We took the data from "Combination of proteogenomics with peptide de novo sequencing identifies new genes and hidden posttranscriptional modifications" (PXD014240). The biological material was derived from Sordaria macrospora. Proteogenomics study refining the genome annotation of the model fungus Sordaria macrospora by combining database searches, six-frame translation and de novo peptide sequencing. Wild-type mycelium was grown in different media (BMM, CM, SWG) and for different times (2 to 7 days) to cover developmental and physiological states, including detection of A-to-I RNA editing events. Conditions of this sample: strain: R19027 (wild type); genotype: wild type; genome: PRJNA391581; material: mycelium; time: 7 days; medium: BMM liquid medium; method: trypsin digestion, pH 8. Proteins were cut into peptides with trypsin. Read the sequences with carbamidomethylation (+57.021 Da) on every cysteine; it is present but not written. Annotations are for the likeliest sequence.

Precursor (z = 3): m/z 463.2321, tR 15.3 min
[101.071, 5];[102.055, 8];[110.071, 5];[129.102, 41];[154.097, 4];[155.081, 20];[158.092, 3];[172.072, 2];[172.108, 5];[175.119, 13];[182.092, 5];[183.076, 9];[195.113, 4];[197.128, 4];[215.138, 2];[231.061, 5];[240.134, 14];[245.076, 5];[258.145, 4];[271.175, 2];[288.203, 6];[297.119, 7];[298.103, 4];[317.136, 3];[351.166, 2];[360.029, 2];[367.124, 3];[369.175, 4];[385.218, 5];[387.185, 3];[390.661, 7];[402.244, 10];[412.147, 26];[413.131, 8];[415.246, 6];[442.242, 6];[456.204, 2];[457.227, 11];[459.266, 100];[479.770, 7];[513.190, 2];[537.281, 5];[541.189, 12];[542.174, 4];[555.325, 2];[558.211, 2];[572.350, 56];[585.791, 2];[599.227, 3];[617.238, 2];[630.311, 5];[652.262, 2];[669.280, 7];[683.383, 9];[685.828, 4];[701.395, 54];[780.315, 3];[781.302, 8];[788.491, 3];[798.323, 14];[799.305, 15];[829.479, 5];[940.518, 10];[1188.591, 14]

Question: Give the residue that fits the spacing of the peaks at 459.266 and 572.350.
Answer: Delta = 113.084; match: leucine or isoleucine (L/I) (residue mass 113.084).

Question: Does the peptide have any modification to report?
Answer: The answer is no.

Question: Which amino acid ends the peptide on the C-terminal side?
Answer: Arginine, symbol R.

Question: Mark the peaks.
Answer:
175.119 y1
288.203 y2
402.244 y3
459.266 y4
572.350 y5
701.395 y6
829.479 y7
415.246 y7 2+
479.770 y8 2+
537.281 y9 2+
1188.591 y10
630.311 y11 2+
158.092 y1-NH3
271.175 y2-NH3
385.218 y3-NH3
442.242 y4-NH3
555.325 y5-NH3
683.383 y6-H2O
940.518 y8-H2O
585.791 y10-H2O 2+
182.092 b2-H2O
183.076 b2-NH3
297.119 b3-H2O
298.103 b3-NH3
412.147 b4-H2O
413.131 b4-NH3
541.189 b5-H2O
542.174 b5-NH3
669.280 b6-H2O
798.323 b7-H2O
799.305 b7-NH3
456.204 b8-H2O 2+
101.071 a1
172.108 a2
457.227 precursor-H2O 3+
172.072 internal GN
231.061 internal DD
240.134 internal EK-H2O
245.076 internal DE
258.145 internal EK
369.175 internal EKE-H2O
387.185 internal EKE
102.055 immonium E

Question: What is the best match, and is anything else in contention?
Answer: QADDEKEIGNLR
Estimated probability: 0.99

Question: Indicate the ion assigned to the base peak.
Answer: The peak at m/z 459.266 is y4: the last 4 residues (GNLR), charge 1+.

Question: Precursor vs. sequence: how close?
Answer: The calculated value is m/z 463.2319, and the resulting error is +0.4 ppm.

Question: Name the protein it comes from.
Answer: TATA element modulatory factor 1 TATA binding domain-containing protein (SMACR_00482, A0A8S9A1P1), residues 321 to 332.